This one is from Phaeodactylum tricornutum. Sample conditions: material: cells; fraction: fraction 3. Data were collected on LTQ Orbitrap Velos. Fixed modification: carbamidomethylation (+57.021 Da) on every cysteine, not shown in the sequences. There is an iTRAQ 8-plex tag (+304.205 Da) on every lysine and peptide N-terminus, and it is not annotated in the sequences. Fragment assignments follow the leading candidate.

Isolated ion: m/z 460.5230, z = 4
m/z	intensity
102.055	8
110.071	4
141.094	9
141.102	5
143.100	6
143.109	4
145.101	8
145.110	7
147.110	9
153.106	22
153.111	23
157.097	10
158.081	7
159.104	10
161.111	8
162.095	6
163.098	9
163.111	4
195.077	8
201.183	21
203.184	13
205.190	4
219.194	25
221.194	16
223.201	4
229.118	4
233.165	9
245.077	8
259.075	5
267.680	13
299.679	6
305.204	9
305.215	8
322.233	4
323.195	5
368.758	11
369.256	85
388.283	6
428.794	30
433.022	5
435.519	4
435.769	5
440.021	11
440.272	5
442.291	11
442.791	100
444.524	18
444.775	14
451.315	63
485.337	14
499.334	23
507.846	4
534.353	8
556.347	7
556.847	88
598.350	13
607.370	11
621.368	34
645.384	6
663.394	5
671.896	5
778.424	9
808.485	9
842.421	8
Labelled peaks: y1+ at 451.315 | y2+ at 598.350 | y2++ at 299.679 | y4+ at 842.421 | b1++ at 369.256 | b2++ at 442.791 | b3++ at 499.334 | b4++ at 556.847 | b5++ at 621.368 | y2-CH4SO+ at 534.353 | y2-CH4SO++ at 267.680 | y3-CH4SO+ at 663.394 | y4-CH4SO+ at 778.424 | parent-CH4SO++++ at 444.524 | int(ID) at 229.118 | int(DE) at 245.077 | imm E at 102.055 | cleaved tag at 305.215 | parent-CH4SO++++ isotope at 444.775
Rank 1: KFIDEM(+15.99)K [99%]
Modified residues: oxidation on M6 | Theoretical neutral mass: 1838.0740 Da | Precursor error: -6.0 ppm | Matched intensity: 55% | Bonds covered: 6 of 6 | Precursor neutral mass: 1838.063 Da